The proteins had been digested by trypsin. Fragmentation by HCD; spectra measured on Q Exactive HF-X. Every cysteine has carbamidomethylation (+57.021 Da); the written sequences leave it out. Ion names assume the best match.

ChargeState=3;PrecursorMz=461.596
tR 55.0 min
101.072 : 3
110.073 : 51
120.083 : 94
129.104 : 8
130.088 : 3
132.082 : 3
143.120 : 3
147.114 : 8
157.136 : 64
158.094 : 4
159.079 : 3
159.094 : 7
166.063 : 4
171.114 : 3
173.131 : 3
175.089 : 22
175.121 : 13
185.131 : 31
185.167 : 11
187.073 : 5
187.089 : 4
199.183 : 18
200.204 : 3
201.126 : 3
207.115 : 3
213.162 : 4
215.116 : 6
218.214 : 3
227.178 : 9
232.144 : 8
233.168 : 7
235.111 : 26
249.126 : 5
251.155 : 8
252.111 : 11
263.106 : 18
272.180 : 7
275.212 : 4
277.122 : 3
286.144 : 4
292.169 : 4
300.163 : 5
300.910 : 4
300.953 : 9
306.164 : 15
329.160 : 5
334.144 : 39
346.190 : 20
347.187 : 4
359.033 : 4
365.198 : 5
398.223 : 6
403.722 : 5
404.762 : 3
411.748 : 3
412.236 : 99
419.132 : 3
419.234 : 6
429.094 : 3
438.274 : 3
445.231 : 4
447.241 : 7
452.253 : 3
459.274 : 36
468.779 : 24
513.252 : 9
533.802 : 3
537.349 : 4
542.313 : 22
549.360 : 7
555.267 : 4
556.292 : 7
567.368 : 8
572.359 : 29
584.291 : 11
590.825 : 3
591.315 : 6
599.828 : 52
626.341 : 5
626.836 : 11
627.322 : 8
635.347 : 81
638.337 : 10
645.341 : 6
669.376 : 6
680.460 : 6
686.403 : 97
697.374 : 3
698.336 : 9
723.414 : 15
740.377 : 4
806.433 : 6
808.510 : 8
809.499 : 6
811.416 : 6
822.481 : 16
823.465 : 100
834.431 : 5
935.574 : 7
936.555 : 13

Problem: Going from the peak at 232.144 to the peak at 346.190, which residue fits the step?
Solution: The residue matching the gap of 114.046 is asparagine (N), residue mass 114.043.

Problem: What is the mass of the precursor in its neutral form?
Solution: 1381.766 Da, where the mass equals 3 times (m/z − 1.00728).

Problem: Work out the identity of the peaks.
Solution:
* 175.12 = y1
* 232.14 = y2
* 346.19 = y3
* 459.27 = y4
* 572.36 = y5
* 686.40 = y6
* 823.47 = y7
* 412.24 = y7^2+
* 936.56 = y8
* 468.78 = y8^2+
* 542.31 = y9^2+
* 599.83 = y10^2+
* 635.35 = y11^2+
* 185.13 = b2
* 300.16 = b3
* 697.37 = b6
* 811.42 = b7
* 158.09 = y1-NH3
* 215.12 = y2-NH3
* 329.16 = y3-NH3
* 669.38 = y6-NH3
* 806.43 = y7-NH3
* 403.72 = y7-NH3^2+
* 533.80 = y9-NH3^2+
* 590.83 = y10-H2O^2+
* 591.32 = y10-NH3^2+
* 626.34 = y11-H2O^2+
* 626.84 = y11-NH3^2+
* 157.14 = a2
* 159.08 = int AD-CO
* 187.07 = int AD
* 199.18 = int LI-CO
* 227.18 = int LI
* 235.11 = int DF-CO
* 251.16 = int IH
* 252.11 = int HN
* 263.11 = int DF
* 334.14 = int ADF
* 365.20 = int IHN
* 398.22 = int FIH
* 513.25 = int DFIH
* 110.07 = imm. H
* 120.08 = imm. F

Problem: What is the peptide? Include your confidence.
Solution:
  IADFIHNLINGR - 99%

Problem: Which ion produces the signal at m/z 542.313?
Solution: The peak at m/z 542.313 is assigned to y9^2+, which represents the last 9 residues (FIHNLINGR), charge 2+.

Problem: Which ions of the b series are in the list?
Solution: b2, b3, b6 and b7.

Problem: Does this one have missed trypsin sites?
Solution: Zero.